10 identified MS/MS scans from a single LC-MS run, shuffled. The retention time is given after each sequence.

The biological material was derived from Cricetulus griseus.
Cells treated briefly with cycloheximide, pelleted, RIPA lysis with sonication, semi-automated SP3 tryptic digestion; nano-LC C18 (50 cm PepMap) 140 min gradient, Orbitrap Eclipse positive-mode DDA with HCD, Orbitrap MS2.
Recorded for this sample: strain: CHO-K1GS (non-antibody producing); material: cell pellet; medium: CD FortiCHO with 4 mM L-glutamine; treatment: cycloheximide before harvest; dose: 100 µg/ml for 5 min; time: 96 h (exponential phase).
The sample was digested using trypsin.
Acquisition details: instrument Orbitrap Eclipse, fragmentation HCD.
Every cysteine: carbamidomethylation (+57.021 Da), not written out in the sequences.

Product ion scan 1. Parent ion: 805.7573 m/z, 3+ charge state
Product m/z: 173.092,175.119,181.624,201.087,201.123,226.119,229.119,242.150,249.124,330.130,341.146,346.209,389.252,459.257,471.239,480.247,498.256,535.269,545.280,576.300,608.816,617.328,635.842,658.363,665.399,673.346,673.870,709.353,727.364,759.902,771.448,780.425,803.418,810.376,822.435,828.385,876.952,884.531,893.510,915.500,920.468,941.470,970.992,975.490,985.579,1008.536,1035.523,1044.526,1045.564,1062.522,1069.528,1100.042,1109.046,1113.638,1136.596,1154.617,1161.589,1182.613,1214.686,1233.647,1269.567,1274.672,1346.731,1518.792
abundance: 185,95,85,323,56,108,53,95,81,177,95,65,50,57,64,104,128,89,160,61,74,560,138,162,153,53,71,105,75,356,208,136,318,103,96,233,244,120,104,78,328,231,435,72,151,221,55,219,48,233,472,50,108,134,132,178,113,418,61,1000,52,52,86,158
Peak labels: 1233.647 -> y10; 617.328 -> y10(2+); 1069.528 -> b9; 1182.613 -> b10; 828.385 -> b7; 941.470 -> b8; 1008.536 -> y8; 1154.617 -> a10; 665.399 -> y5; 780.425 -> y6; 1136.596 -> y9; 226.119 -> int(PQ); 893.510 -> y7; 810.376 -> b7-18; 242.150 -> int(LQ); 341.146 -> int(PQD); 175.119 -> y1; 535.269 -> b9(2+); 1346.731 -> y11; 608.816 -> y10-17(2+); 673.870 -> y11(2+); 471.239 -> b8(2+); 201.123 -> a2; 229.119 -> b2; 389.252 -> y3
Proposed peptides:
- EVQRDEALQLPQDLDYLTIR (confident)
Likely also present: AEEFTSFSPFLVSHYVTEAQK [z=3] - 201.087 -> b2; 330.130 -> b3; 346.209 -> y3; 576.300 -> y5; 975.490 -> y8; 1062.522 -> y9; 1161.589 -> y10; 1274.672 -> y11; 1518.792 -> y13
RT (min): 90.0

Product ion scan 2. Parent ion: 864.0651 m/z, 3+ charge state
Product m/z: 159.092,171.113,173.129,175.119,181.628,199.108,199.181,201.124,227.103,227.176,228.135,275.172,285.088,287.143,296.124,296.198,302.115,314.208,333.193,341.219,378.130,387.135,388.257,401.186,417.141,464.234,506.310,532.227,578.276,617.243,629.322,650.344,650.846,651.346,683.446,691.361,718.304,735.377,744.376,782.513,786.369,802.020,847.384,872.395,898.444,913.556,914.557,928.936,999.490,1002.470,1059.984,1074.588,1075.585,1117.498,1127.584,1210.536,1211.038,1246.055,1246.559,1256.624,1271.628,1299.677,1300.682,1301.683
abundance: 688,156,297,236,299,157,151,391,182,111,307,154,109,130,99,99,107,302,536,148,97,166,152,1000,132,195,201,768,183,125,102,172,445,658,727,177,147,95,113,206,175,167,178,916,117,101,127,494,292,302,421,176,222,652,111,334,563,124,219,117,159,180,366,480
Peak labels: 872.395 -> y15(2+); 159.092 -> imm. W; 1117.498 -> y19(2+); 1211.038 -> y20(2+)+i; 928.936 -> y16(2+); 1059.984 -> y18(2+); 1210.536 -> y20(2+); 1002.470 -> y17(2+); 999.490 -> y8; 175.119 -> y1; 1246.559 -> y21(2+)+i; 506.310 -> y4; 786.369 -> y13(2+); 171.113 -> b2; 417.141 -> int(WDD); 1246.055 -> y21(2+); 898.444 -> y7; 1256.624 -> y10; 1127.584 -> y9; 378.130 -> int(DDF); 735.377 -> y6
Proposed peptides:
- VAWDDFLGDEADEKTYNDALFR (confident)
Likely also present: SILIDESTQATEPECMVPVVLGAK [z=3] - 201.124 -> b2; 275.172 -> y3; 314.208 -> b3; 388.257 -> y4; 683.446 -> y7; 782.513 -> y8; 913.556 -> y9; 1299.677 -> y12
RT (min): 97.5

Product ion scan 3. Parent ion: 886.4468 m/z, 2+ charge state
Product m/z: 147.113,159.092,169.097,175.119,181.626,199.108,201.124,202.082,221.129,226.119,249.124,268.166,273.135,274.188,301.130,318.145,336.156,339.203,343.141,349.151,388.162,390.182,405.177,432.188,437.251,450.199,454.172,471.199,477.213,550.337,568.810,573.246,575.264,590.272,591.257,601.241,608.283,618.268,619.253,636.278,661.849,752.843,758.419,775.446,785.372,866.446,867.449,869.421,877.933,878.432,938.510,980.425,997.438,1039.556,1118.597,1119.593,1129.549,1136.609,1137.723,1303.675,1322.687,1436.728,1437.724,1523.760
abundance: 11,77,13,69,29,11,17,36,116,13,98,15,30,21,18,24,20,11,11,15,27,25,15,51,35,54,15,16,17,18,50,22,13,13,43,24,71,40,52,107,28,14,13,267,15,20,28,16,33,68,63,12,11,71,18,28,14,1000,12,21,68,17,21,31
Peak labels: 1136.609 -> y9; 775.446 -> y6; 221.129 -> a2; 636.278 -> b5; 249.124 -> b2; 159.092 -> imm. W; 608.283 -> a5; 1039.556 -> y8; 175.119 -> y1; 1322.687 -> y10; 878.432 -> precursor-17(2+)+i; 938.510 -> y7; 450.199 -> b4; 619.253 -> b5-17; 432.188 -> b4-18; 568.810 -> y9(2+); 618.268 -> b5-18; 202.082 -> int(SN); 437.251 -> y3; 877.933 -> precursor-17(2+); 1523.760 -> y12; 273.135 -> int(NW-28); 661.849 -> y10(2+); 1119.593 -> y9-17; 388.162 -> int(SNW); 318.145 -> b3-18; 274.188 -> y2; 1437.724 -> y11+i; 336.156 -> b3; 550.337 -> y4; 301.130 -> int(NW); 1118.597 -> y9-18; 1436.728 -> y11; 349.151 -> int(FSN); 758.419 -> y6-17; 226.119 -> int(PQ); 980.425 -> b8-17; 339.203 -> int(PQL); 997.438 -> b8; 199.108 -> int(PT)
Proposed peptides:
- TFSNWPTYPQLYVR (confident)
RT (min): 86.3

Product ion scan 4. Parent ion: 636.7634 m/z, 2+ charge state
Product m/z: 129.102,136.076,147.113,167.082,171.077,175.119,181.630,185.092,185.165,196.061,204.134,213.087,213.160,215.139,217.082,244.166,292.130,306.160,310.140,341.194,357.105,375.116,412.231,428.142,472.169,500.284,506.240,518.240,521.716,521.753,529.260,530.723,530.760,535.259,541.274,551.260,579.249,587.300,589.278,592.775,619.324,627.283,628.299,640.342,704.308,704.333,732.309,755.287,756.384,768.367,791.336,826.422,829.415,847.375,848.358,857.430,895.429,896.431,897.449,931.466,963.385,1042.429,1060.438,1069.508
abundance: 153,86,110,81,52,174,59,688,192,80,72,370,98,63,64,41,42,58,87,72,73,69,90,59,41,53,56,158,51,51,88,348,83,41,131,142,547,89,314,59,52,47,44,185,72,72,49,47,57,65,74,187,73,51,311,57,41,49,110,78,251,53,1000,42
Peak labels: 1060.438 -> y10; 185.092 -> a2; 579.249 -> y11(2+); 213.087 -> b2; 530.723 -> y10(2+); 589.278 -> y5; 848.358 -> y8; 963.385 -> y9; 175.119 -> y1; 518.240 -> y4; 310.140 -> b3; 791.336 -> y7; 704.308 -> y6; 375.116 -> int(DGSD); 1042.429 -> y10-18; 521.716 -> y10-18(2+); 755.287 -> b8; 292.130 -> b3-18; 472.169 -> int(PDGSD)
Proposed peptides:
- DPPDGSDAPMDR (confident)
Likely also present: TDAETHLAEMR [z=2] - 217.082 -> b2; 306.160 -> y2; 506.240 -> y4; 619.324 -> y5; 756.384 -> y6; 857.430 -> y7
RT (min): 30.3

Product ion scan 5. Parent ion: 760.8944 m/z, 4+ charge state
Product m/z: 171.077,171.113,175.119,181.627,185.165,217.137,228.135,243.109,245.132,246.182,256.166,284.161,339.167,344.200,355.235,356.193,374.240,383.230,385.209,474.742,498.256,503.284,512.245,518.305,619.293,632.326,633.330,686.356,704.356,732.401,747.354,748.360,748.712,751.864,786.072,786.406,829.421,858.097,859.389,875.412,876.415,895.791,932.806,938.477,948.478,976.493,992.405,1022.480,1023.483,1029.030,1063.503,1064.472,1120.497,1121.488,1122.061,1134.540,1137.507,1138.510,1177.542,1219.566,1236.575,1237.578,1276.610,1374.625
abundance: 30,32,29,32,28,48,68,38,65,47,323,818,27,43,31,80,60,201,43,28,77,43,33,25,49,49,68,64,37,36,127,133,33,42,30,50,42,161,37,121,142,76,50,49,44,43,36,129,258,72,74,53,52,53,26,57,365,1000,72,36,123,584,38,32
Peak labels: 858.097 -> y23(3+); 356.193 -> b3; 895.791 -> y24(3+); 1063.503 -> y9; 1029.030 -> y18(2+); 633.330 -> y5; 228.135 -> b2; 686.356 -> y18(3+); 1134.540 -> y10; 786.406 -> y21(3+)+i; 938.477 -> y25(3+); 948.478 -> y8; 976.493 -> y26(3+); 732.401 -> y6; 786.072 -> y21(3+); 175.119 -> y1; 474.742 -> y8(2+); 339.167 -> b3-17; 1122.061 -> y20(2+); 518.305 -> y4
Proposed peptides:
- INQLSELADPLKDELNLADSEVDSQKR (confident)
RT (min): 87.4

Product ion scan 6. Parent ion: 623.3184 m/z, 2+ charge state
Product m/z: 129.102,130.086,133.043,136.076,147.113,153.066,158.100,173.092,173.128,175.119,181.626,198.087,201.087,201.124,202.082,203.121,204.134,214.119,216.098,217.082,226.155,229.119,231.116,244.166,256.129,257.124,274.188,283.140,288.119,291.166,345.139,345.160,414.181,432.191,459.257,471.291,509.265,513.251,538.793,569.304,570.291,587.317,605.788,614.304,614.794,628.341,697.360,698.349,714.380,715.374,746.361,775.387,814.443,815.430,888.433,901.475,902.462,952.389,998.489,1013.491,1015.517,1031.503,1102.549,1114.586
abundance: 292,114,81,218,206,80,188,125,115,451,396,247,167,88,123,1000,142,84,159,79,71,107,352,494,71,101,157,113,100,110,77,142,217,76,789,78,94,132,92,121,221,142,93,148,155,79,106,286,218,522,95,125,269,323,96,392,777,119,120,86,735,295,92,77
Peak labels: 203.121 -> a2; 459.257 -> y5; 1015.517 -> y10; 715.374 -> y7; 901.475 -> y9; 231.116 -> b2; 129.102 -> y1-18; 698.349 -> y7-17; 814.443 -> y8; 570.291 -> y6-17; 414.181 -> b4-18; 147.113 -> y1; 345.160 -> b3; 587.317 -> y6; 204.134 -> y2; 513.251 -> b5-18; 202.082 -> int(NS); 569.304 -> y6-18; 998.489 -> y10-17; 130.086 -> y1-17; 291.166 -> y3; 697.360 -> y7-18; 257.124 -> int(QQ); 214.119 -> int(VN); 1114.586 -> y11; 432.191 -> b4; 256.129 -> int(PAS)
Proposed peptides:
- MVNSVQQPASGK (confident)
Likely also present: GSAESTDQNLPK [z=2] - 216.098 -> b3; 244.166 -> y2; 345.139 -> b4; 471.291 -> y4; 714.380 -> y6; 815.430 -> y7; 902.462 -> y8; 1031.503 -> y9
RT (min): 21.4

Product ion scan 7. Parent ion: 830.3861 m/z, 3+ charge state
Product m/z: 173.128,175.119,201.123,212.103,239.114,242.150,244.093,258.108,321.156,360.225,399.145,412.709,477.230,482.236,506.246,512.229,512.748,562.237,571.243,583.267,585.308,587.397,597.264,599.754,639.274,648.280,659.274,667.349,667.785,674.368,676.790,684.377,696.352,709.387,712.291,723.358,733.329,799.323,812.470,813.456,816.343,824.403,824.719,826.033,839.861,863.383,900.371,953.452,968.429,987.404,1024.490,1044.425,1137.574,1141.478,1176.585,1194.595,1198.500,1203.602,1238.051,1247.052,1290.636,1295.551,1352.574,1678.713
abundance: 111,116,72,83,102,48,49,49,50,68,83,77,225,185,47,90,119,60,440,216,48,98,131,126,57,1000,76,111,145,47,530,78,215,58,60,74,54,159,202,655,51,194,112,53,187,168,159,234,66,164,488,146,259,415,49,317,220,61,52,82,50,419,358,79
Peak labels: 648.280 -> y13(2+); 676.790 -> y14(2+); 1024.490 -> b9; 571.243 -> y11(2+); 1295.551 -> y13; 1141.478 -> y11; 1352.574 -> y14; 1194.595 -> b11; 1137.574 -> b10; 953.452 -> b8; 477.230 -> b8(2+); 1198.500 -> y12; 583.267 -> b5; 696.352 -> b6; 824.403 -> b7; 482.236 -> y4; 987.404 -> y9; 799.323 -> y7; 900.371 -> y8; 1044.425 -> y10; 667.785 -> y14-18(2+); 597.264 -> y5; 599.754 -> y12(2+); 512.748 -> b9(2+); 175.119 -> y1; 239.114 -> b2; 512.229 -> b4; 399.145 -> b3; 212.103 -> int(GPG); 412.709 -> b7(2+); 723.358 -> b14(2+); 562.237 -> y11-18(2+); 712.291 -> y6; 639.274 -> y13-18(2+); 733.329 -> y15(2+); 258.108 -> int(QE); 1176.585 -> b11-18; 242.150 -> int(LQ)
Proposed peptides:
- THCLALQEALGPGPGSTSDDGYSR (confident)
RT (min): 58.0

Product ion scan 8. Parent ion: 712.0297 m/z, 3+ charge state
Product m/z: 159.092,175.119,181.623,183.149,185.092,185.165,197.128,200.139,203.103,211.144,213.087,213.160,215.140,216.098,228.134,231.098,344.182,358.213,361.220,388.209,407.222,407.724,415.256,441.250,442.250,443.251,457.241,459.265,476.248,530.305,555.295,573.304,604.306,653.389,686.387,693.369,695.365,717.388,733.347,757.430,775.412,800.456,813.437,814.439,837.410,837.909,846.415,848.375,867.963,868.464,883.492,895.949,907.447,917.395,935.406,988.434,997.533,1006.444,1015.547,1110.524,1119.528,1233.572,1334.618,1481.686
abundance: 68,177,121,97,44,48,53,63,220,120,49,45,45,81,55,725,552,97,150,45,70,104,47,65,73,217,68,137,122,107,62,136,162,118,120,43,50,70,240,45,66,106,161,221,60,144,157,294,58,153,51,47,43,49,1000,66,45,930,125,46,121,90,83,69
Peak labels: 935.406 -> y8; 1006.444 -> y9; 231.098 -> b2; 344.182 -> b3; 848.375 -> y7; 733.347 -> y6; 203.103 -> a2; 443.251 -> b4; 175.119 -> y1; 604.306 -> y5; 846.415 -> y15(2+); 361.220 -> y3; 837.909 -> y15-17(2+); 573.304 -> int(PLFTN); 1015.547 -> b9; 476.248 -> y4; 1119.528 -> y10; 211.144 -> int(PL); 686.387 -> int(PLFTNL); 653.389 -> b6; 800.456 -> b7; 358.213 -> int(PLF); 183.149 -> int(PL-28); 1233.572 -> y11; 1334.618 -> y12; 216.098 -> int(TN); 1481.686 -> y13; 988.434 -> y9-18; 200.139 -> int(NL-28); 837.410 -> y15-18(2+); 228.134 -> int(NL); 197.128 -> int(VP); 883.492 -> b8-18; 213.087 -> b2-18; 917.395 -> y8-18; 185.165 -> int(IV-28); 415.256 -> a4; 895.949 -> y16(2+); 997.533 -> b9-18; 213.160 -> int(IV)
Proposed peptides:
- TEIVPLFTNLASDEQDSVR (confident)
RT (min): 95.2

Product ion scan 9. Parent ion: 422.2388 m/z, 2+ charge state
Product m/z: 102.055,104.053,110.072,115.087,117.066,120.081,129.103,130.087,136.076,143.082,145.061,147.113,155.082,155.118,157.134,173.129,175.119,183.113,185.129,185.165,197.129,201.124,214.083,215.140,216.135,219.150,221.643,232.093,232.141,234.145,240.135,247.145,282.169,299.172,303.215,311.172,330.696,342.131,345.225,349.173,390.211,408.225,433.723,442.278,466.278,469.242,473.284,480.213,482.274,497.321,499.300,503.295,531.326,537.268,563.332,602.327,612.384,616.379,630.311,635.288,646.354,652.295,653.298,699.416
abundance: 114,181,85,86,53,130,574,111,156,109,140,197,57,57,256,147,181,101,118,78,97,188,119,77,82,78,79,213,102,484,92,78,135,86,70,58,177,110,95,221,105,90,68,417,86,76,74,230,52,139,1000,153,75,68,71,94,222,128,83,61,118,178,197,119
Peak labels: 499.300 -> y5; 442.278 -> y4; 612.384 -> y6; 232.093 -> b3; 175.119 -> y1; 145.061 -> b2; 699.416 -> y7; 214.083 -> b3-18; 345.225 -> y3; 221.643 -> y4(2+); 117.066 -> a2; 482.274 -> y5-17
Proposed peptides:
- SGSLGPGLR (confident)
RT (min): 30.0

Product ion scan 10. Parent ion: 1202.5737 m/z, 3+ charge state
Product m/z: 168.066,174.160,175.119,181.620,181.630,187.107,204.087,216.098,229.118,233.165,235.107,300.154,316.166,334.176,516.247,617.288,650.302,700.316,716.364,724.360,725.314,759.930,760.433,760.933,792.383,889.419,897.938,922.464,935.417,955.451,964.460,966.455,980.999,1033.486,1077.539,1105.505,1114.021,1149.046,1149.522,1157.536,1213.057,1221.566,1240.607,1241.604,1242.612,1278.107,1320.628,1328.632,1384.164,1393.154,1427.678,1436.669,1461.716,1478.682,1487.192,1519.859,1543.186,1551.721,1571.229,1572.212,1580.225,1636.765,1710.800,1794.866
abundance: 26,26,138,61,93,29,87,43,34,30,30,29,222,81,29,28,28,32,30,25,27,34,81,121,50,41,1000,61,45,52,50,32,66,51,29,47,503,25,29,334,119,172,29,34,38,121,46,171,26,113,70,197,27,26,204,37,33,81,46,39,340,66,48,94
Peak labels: 897.938 -> y14(2+); 1114.021 -> y18(2+); 1580.225 -> y27(2+); 1157.536 -> y19(2+); 316.166 -> b3-18; 1487.192 -> y25(2+); 1436.669 -> y24(2+); 1221.566 -> y20(2+); 1328.632 -> y22(2+); 175.119 -> y1; 1278.107 -> y21(2+); 1213.057 -> y20-17(2+); 1393.154 -> y23(2+); 1794.866 -> y14; 1551.721 -> y26(2+); 334.176 -> b3; 1427.678 -> y11; 1636.765 -> y28(2+); 955.451 -> y15(2+); 1033.486 -> b10-18; 792.383 -> y12(2+); 1105.505 -> y18-17(2+); 1571.229 -> y27-18(2+); 216.098 -> int(QS); 889.419 -> y14-17(2+); 235.107 -> int(SF); 716.364 -> b7-18; 300.154 -> int(LGE); 187.107 -> b2; 1478.682 -> y25-17(2+)
Proposed peptides:
- VSFLGETSETLQSPGYDPNRPESFFQQNFQR (confident)
RT (min): 92.3